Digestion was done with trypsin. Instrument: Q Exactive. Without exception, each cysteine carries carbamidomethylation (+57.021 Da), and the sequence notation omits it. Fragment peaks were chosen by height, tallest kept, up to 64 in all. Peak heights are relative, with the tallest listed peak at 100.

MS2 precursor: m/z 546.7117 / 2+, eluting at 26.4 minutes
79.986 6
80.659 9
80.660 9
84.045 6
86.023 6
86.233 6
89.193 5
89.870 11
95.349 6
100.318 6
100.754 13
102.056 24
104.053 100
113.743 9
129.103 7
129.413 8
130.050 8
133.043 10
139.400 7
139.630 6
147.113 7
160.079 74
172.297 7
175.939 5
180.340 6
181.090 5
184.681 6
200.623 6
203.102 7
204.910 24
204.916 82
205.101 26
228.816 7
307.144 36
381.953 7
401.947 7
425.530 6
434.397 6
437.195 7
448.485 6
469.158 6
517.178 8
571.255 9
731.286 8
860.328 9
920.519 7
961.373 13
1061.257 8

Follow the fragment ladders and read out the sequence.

The neutral mass is 1091.409 Da for the 2+ precursor at m/z 546.7117.

The y series is read from the C-terminus and starts from water plus a proton (19.018):
y1 147.113: +128.095 = K
y2 307.144: +160.031 = C(+57.02)
y4 571.255: +264.111 = a gap, perhaps T + Y
y5 731.286: +160.031 = C(+57.02)
y6 860.328: +129.042 = E
y7 961.373: +101.045 = T
How far from the last y ion to MH+? 131.04 = M

So far the sequence reads MTEC[gap 264.111]CK, with masses in place of the unread parts.

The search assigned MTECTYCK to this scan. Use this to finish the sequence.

264.111: TY, 264.111 by calculation
The whole peptide comes to 1091.409 Da, against 1091.409 measured.

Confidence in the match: almost certain
Peak labels: 84.05 is Imm-E-H2O, 102.06 is Imm-E, 104.05 is Imm-M, 129.10 is y1-H2O, 133.04 is Imm-C(cam), 147.11 is y1, 205.10 is a2, 307.14 is y2, 571.26 is y4, 731.29 is y5, 860.33 is y6, 961.37 is y7